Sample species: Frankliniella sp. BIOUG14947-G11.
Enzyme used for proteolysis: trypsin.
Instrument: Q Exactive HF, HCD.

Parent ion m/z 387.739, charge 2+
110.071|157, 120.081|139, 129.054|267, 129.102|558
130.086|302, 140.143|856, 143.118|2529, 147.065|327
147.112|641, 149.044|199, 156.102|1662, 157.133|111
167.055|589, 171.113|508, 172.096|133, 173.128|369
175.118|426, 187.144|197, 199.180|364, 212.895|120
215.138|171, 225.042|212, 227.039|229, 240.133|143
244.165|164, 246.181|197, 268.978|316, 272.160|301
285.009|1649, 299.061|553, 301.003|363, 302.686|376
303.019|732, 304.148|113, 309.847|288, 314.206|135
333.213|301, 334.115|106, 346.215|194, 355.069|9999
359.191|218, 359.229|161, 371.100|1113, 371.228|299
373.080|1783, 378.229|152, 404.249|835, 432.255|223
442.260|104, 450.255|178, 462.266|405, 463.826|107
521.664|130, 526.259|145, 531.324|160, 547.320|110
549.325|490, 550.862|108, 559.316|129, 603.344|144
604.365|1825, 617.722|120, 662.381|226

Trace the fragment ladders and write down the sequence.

At charge 2+, a precursor m/z of 387.739 gives a neutral mass of 773.463 Da.

The y ions, taken from the C-terminus, build up from water plus a proton (19.018):
y1 147.112: +128.094 = K
y2 246.181: +99.069 = V
y3 333.213: +87.032 = S
y4 404.249: +71.036 = A
y? 604.365: +200.116 = possibly L/I + S, or T + V (order not shown)
Between the last y ion and the whole peptide (MH+): 170.11 = possibly A + V, or G + L/I (order not shown)

b-ion series, N-terminus onward, starting at 1.007 (a proton):
b2 171.113: +170.106 = possibly A + V, or G + L/I (order not shown)
b? 371.228: +200.115 = possibly L/I + S, or T + V (order not shown)
b? 442.260: +71.032 = A
Going from the last b ion to the whole peptide (MH+ minus water): 314.20 = a gap, left open

These singly charged ions give only part of the sequence: [gap 170.106][gap 200.115]ASVK.

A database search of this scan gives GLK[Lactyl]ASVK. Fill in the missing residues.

Gap 170.106 -> GL (170.106)
Gap 200.115 -> K[Lactyl] (200.116)
Peptide mass: 773.465 Da (calculated).

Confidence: highly likely
Peak annotations: y(1) 147.112; y(2) 246.181; y(3) 333.213; y(4) 404.249; y(5) 604.365; y(5)++ 302.686; y(6)++ 359.229; b(2) 171.113; b(3) 371.228; b(4) 442.260; y(1)-H2O 129.102; y(1)-NH3 130.086; a(2) 143.118; internal-K[Lactyl]AS 359.191